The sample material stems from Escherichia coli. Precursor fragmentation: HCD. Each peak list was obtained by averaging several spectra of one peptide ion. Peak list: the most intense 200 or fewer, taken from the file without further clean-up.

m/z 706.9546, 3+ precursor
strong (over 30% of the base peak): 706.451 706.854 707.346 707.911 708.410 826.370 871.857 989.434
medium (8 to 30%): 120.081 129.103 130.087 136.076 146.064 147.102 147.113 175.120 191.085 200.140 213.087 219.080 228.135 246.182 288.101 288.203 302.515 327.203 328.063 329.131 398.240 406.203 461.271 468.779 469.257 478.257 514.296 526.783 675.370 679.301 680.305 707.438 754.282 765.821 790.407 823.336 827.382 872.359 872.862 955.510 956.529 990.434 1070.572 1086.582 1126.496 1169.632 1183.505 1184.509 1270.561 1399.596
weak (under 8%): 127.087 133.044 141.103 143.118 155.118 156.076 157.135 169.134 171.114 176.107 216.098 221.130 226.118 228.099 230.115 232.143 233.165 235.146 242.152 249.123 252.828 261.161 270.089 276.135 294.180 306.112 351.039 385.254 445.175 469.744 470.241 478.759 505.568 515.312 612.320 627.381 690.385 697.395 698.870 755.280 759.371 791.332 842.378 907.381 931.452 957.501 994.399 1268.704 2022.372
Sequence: MSSAPDMESGHYFGTDSSGR
Reliability: secure, 99%
Calculated mass: 2117.8419 Da
Explained intensity: 34%
Backbone bonds with an ion: 16 of 19
Protein: Oligopeptide transport system permease protein OppC (oppC, P0AFH6)
Protein positions: 72-91
Order not fixed by the main ion series: G14-D16
Ion assignments:
120.081	Imm-F
136.076	Imm-Y
175.120	y(1)
191.085	a(2)
219.080	b(2)
232.143	y(2)
288.101	b(3)-H2O
306.112	b(3)
406.203	y(4)
679.301	y(7)
680.305	y(7) iso1
765.821	y(14) 2+
823.336	y(15) 2+
826.370	y(8)
827.382	y(8) iso1
871.857	y(16) 2+
872.359	y(16) 2+ iso1
872.862	y(16) 2+ iso2
907.381	y(17) 2+
989.434	y(9)
990.434	y(9) iso1
994.399	y(19) 2+
1126.496	y(10)
1183.505	y(11)
1184.509	y(11) iso1
1270.561	y(12)
1399.596	y(13)